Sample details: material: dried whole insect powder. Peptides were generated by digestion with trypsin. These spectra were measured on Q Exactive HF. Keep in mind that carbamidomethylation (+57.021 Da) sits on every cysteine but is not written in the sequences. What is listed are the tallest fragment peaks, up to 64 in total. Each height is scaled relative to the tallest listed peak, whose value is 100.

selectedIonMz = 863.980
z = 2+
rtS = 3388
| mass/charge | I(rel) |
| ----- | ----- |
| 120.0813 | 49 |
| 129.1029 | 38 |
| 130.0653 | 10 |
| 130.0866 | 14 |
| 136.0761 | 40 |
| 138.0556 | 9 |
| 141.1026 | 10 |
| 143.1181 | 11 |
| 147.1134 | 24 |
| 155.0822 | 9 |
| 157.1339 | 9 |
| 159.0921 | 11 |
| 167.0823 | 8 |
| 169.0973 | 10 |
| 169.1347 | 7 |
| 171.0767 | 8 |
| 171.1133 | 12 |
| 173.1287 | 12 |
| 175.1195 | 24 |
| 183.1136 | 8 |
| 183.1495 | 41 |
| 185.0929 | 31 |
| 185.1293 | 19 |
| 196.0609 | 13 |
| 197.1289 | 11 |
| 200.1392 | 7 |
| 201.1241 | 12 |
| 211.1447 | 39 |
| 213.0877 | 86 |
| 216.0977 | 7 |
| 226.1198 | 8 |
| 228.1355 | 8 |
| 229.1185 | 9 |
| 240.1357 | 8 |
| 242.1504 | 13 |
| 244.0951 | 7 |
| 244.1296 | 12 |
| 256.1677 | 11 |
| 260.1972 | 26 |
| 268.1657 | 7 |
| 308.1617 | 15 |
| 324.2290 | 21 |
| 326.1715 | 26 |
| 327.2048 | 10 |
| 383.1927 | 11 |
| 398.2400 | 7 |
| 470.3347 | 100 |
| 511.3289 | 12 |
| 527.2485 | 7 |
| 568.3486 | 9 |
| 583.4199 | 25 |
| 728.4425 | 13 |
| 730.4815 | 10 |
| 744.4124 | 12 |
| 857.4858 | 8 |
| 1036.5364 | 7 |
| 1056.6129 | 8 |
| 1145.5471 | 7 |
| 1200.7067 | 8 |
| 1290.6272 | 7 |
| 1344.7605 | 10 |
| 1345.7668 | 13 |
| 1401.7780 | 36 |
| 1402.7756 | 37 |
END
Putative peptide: DPIGGSNENLFLPLLK - 99%
Mods: none; Explained intensity: 65%; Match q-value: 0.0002; Protein match: Ryanodine receptor (GEV33_013841, A0A8J6H6D8); Precursor neutral mass: 1725.945 Da
Marked peaks:
* 147.1134 = y1 +K
* 260.1972 = y2 +L
* 470.3347 = y4 +PL
* 583.4199 = y5 +L
* 730.4815 = y6 +F
* 1200.7067 = y10
* 1344.7605 = y12 +GS
* 1401.7780 = y13 +G
* 213.0877 = b2 +DP
* 326.1715 = b3 +I
* 383.1927 = b4 +G
* 527.2485 = b6 +GS
* 129.1029 = y1-H2O
* 130.0866 = y1-NH3
* 308.1617 = b3-H2O
* 185.0929 = a2
* 143.1181 = internal IG-CO
* 171.1133 = internal IG
* 183.1495 = internal PI-CO
* 200.1392 = internal NL-CO
* 211.1447 = internal PI
* 216.0977 = internal NE-CO
* 228.1355 = internal NL
* 244.0951 = internal NE
* 268.1657 = internal PIG
* 324.2290 = internal LPL
* 120.0813 = imm(F)
* 1345.7668 = y12 isotope
* 1402.7756 = y13 isotope